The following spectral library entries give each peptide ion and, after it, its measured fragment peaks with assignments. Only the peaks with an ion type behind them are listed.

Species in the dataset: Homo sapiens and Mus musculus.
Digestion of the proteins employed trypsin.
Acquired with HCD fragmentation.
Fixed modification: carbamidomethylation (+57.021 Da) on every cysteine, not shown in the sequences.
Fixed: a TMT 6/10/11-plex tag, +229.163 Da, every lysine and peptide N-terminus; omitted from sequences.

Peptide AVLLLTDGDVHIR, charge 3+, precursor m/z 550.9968
(110.071,0.05) = Imm-H
(175.118,0.15) = y1+
(187.146,0.03) = internal LT-CO
(213.135,0.02) = y3++
(215.140,0.02) = internal LT
(217.080,0.03) = internal TD
(230.170,0.06) = whole tag
(262.670,0.03) = y4++
(288.203,0.07) = y2+
(301.206,0.09) = b1+
(348.693,0.04) = y6++
(372.280,0.05) = a2+
(400.275,0.39) = b2+
(408.230,0.03) = y3-NH3+
(425.262,0.14) = y3+
(456.726,0.03) = y8++
(485.365,0.07) = a3+
(513.359,1.00) = b3+
(524.330,0.27) = y4+
(598.447,0.05) = a4+
(626.443,0.90) = b4+
(639.358,0.05) = y5+
(696.376,0.29) = y6+
(739.527,0.16) = b5+
(794.377,0.04) = y7-NH3+
(811.403,0.32) = y7+
(894.439,0.03) = y8-H2O+
(895.429,0.03) = y8-NH3+
(912.451,0.34) = y8+
(1025.531,0.08) = y9+
Posterior probability: 99%